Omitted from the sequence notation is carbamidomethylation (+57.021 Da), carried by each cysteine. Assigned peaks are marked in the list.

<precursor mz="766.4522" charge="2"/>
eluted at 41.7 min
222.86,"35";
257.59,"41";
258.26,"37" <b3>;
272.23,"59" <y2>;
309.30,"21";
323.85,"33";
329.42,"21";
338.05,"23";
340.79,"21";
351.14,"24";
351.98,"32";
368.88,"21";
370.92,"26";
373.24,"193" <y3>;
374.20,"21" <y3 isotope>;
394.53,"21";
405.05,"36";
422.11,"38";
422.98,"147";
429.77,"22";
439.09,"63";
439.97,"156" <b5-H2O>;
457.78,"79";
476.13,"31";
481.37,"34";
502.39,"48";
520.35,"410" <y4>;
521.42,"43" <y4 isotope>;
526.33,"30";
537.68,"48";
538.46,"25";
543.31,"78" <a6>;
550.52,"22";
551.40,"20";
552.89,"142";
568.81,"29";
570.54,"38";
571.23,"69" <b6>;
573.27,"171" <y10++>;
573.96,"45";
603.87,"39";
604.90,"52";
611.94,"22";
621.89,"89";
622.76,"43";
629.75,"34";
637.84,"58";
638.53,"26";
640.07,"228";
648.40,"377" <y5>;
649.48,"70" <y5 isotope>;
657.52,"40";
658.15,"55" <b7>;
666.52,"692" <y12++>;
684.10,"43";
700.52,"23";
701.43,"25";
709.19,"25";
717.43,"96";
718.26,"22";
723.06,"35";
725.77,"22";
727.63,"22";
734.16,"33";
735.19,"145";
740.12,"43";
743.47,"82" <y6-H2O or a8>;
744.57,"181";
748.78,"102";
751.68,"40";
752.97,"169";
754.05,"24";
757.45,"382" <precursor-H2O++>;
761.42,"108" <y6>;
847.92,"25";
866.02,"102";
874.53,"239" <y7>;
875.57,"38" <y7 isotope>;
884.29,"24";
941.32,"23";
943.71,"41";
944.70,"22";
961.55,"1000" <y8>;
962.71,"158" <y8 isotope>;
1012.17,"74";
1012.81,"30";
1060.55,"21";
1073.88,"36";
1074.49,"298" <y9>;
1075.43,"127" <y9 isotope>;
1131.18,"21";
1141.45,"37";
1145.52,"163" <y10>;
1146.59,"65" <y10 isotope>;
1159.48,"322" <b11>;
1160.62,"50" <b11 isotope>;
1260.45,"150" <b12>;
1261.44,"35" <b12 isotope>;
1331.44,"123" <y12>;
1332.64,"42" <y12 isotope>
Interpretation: SIGEAISILKFTPR (prob. 99%)
PTMs: none
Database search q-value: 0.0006
Protein: Large ribosomal subunit protein uL22 (rplV, A0A2T5IP96)
Location: 33-46
Observed mass: 1530.890 Da
Residues whose order the peaks leave open: S1-I2, P13-R14

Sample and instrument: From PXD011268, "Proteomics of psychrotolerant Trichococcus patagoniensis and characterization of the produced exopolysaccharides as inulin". Species sampled: Trichococcus patagoniensis. Conditions of this sample: strain: DSM 18806T; material: cells; treatment: growth at 0 °C; extract: French press lysate, in-gel tryptic digest; fraction: gel slice d. The digesting enzyme was trypsin. Fragmentation was carried out by CID, with LTQ Orbitrap as the instrument. MS2 resolution: low (0.5 m/z tolerance).